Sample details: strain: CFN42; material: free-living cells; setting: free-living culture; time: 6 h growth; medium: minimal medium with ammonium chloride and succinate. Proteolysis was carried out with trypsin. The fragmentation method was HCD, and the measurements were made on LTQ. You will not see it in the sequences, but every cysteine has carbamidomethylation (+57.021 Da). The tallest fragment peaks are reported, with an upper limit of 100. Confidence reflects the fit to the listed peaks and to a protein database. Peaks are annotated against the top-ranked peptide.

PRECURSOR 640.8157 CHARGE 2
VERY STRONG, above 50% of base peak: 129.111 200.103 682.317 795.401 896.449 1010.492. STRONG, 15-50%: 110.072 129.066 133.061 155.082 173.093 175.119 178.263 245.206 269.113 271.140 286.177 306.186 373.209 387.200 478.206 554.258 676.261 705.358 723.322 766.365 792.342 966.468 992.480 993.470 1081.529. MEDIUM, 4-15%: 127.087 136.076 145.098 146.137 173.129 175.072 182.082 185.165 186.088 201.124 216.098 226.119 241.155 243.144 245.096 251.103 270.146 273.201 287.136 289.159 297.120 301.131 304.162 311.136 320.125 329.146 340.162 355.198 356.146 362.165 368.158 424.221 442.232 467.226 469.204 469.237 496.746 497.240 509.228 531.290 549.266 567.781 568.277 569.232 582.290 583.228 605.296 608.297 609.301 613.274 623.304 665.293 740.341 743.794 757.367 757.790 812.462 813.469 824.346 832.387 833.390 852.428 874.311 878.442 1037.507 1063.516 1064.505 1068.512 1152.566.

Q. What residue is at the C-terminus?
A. R = arginine.

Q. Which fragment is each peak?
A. 1010.492 [y8], 682.317 [y5], 795.401 [y6], 200.103 [b3], 896.449 [y7], 554.258 [y4], 1081.529 [y9], 175.119 [y1], 993.470 [y8-NH3], 992.480 [y8-H2O], 129.066 [b2], 271.140 [b4], 136.076 [immonium Y], 243.144 [a4], 568.277 [y10-NH3++], 1152.566 [y10], 1064.505 [y9-NH3], 878.442 [y7-H2O], 665.293 [y5-NH3], 567.781 [y10-H2O++], 251.103 [SY internal], 304.162 [y2], 467.226 [y3], 216.098 [NT internal], 497.240 [y8-NH3++], 186.088 [AN internal], 496.746 [y8-H2O++], 287.136 [y2-NH3], 368.158 [b5-NH3], 469.204 [b6-NH3], 1063.516 [y9-H2O], 582.290 [b7-NH3]

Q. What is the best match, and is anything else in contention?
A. GAAANTLQSYER
Reliability: 99%

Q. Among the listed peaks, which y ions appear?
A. y1, y2, y3, y4, y5, y6, y7, y8, y9 and y10.

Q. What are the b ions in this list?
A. b2, b3 and b4.